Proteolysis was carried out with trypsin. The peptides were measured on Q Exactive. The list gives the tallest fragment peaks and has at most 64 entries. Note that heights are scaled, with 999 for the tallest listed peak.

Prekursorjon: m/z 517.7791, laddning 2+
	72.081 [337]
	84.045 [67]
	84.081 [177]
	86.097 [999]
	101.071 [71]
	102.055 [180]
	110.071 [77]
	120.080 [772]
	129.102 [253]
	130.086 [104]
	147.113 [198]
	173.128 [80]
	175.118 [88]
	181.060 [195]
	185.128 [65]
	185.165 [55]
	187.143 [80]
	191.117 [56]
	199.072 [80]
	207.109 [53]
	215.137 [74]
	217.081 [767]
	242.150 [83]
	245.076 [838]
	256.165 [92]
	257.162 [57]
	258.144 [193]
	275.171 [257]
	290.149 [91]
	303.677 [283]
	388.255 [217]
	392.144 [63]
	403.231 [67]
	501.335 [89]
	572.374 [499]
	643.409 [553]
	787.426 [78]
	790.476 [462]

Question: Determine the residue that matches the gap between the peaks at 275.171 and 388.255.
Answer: Delta = 113.084; match: leucine or isoleucine (L/I) (residue mass 113.084).

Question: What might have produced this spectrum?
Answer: DEFAALLQK
Match confidence: 0.99
Runners-up: -

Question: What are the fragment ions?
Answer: 84.045: imm E-H2O, 84.081: imm K-NH3, 86.097: imm L/I, 101.071: imm Q, 102.055: imm E, 120.080: imm F, 129.102: y1-H2O, 130.086: y1-NH3, 147.113: y1, 185.128: internal AL, 217.081: a2, 242.150: internal LQ, 245.076: b2, 256.165: internal AAL, 257.162: y2-H2O, 258.144: y2-NH3, 275.171: y2, 290.149: internal FAA, 388.255: y3, 392.144: b3, 403.231: internal FAAL, 501.335: y4, 572.374: y5, 643.409: y6, 790.476: y7

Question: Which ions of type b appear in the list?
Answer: b2 and b3.

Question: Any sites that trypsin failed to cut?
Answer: Missed cleavages: none.

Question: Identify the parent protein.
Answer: Type VI secretion system contractile sheath large subunit (CO711_28805, A0ABN5D4S3, Burkholderia cepacia), residues 22 to 30; number of other genes with the same peptide: 11.